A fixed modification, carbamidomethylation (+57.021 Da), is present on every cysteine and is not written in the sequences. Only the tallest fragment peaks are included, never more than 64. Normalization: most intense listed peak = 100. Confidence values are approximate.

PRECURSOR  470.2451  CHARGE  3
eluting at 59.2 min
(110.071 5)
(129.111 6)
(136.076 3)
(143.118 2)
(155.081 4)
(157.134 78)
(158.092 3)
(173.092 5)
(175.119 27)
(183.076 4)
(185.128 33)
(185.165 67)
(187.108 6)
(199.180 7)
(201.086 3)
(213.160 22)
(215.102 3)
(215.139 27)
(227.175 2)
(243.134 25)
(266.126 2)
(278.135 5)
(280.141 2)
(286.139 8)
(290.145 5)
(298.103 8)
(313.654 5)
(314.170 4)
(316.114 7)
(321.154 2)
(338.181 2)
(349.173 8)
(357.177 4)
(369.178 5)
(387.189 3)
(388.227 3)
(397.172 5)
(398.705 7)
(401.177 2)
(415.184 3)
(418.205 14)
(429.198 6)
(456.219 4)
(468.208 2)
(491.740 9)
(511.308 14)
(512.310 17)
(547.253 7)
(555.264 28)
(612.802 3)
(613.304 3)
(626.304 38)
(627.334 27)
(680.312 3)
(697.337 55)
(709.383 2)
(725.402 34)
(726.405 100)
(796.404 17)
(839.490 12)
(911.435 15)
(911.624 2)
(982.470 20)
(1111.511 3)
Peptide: ALLEADVAAHQDR (very strong)
Modifications: none
Formula: C59H97N19O21
Precursor error: +2.0 ppm
Cleavages seen: 11 of 12
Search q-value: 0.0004
Source protein: Spectrin alpha chain, non-erythrocytic 1 (SPTAN1, Q13813)
Precursor neutral mass: 1407.713 Da
Peptide ends: one end was not made by the enzyme
Order taken from the database: A1-L2
Ions assigned:
| m/z | ion |
|---|---|
| 110.071 | imm H |
| 157.134 | a(2) |
| 158.092 | y(1)-NH3 |
| 173.092 | int(EA-CO) |
| 175.119 | y(1) |
| 183.076 | int(EA-H2O) |
| 185.128 | b(2) |
| 187.108 | int(DV-CO) |
| 199.180 | int(LL-CO) |
| 201.086 | int(EA) |
| 215.102 | int(DV) |
| 215.139 | int(LE-CO) |
| 227.175 | int(LL) |
| 243.134 | int(LE) |
| 266.126 | int(HQ) |
| 278.135 | y(4)++ |
| 280.141 | int(AAH) |
| 286.139 | int(ADV) |
| 290.145 | y(2) |
| 298.103 | int(EAD-H2O) |
| 313.654 | y(5)++ |
| 314.170 | int(LEA) |
| 316.114 | int(EAD) |
| 349.173 | y(6)++ |
| 357.177 | int(ADVA) |
| 398.705 | y(7)++ |
| 401.177 | y(3)-NH3 |
| 415.184 | int(EADV) |
| 418.205 | y(3) |
| 429.198 | int(LEAD) |
| 456.219 | y(8)++ |
| 491.740 | y(9)++ |
| 547.253 | y(10)-H2O++ |
| 555.264 | y(4) |
| 612.802 | y(11)++ |
| 613.304 | y(11)++ iso1 |
| 626.304 | y(5) |
| 680.312 | y(6)-NH3 |
| 697.337 | y(6) |
| 796.404 | y(7) |
| 911.435 | y(8) |
| 982.470 | y(9) |
| 1111.511 | y(10) |

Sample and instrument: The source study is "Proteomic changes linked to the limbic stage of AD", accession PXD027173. Sample origin: Homo sapiens. The sample: material: brain tissue, entorhinal cortex; clinical group: Alzheimer's disease (Braak stage III-IV); extract: NAS-d3 chemical acetylation, unenriched peptides (global proteome and acetylome). Enzymatic digestion was performed using trypsin. Mass spectrometer: Q Exactive HF. Fragmentation method: HCD.